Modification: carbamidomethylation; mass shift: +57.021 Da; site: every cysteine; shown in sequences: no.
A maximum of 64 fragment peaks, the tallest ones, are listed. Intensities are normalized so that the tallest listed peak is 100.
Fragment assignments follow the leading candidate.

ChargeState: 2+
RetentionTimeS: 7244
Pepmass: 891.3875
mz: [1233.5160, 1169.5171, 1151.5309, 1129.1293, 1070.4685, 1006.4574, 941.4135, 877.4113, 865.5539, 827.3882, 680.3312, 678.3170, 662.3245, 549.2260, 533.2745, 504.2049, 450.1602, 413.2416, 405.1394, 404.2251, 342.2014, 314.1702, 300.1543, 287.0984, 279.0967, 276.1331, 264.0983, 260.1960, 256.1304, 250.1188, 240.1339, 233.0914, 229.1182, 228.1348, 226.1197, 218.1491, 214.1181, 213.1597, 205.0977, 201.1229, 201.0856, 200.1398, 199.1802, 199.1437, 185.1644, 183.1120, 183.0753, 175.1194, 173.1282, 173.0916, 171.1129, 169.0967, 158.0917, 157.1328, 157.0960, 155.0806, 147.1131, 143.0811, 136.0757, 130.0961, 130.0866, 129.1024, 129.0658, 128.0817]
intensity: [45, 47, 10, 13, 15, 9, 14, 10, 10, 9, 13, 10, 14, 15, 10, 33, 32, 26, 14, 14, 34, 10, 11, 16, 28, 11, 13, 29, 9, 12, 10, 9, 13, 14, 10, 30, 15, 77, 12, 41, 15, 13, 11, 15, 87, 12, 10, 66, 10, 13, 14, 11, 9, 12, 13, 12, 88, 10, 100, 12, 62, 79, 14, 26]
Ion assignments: {"147.1131": "y1", "218.1491": "y2", "404.2251": "y3", "533.2745": "y4", "680.3312": "y5", "827.3882": "y6", "941.4135": "y7", "1070.4685": "y8", "1233.5160": "y9", "279.0967": "b2", "450.1602": "b4", "549.2260": "b5", "129.1024": "y1-H2O", "130.0866": "y1-NH3", "200.1398": "y2-H2O", "201.1229": "y2-NH3", "662.3245": "y5-H2O", "877.4113": "y7-CH4SO", "1006.4574": "y8-CH4SO", "1169.5171": "y9-CH4SO", "287.0984": "internal DGN", "136.0757": "immonium Y"}
Top hit: YDGNVYENM(ox)FEWAK
Est. probability: 0.90
Mass error: +11.3 ppm; Backbone bonds with an ion: 11 of 13; Protein: Acyl-coenzyme A oxidase (ACOX1, A0A674GQ73); Protein positions: 658-671; Organism: Taeniopygia guttata; Neutral mass: 1780.760 Da; Order taken from the database: Y1-D2, G3-N4

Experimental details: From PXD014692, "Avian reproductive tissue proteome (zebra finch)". The sample material stems from Taeniopygia guttata. Sample details: run type: fraction series; extract: RIPA buffer protein extract, SDS-PAGE in-gel tryptic digest. For digestion, trypsin was used. Note that the data were acquired on Q Exactive with HCD fragmentation.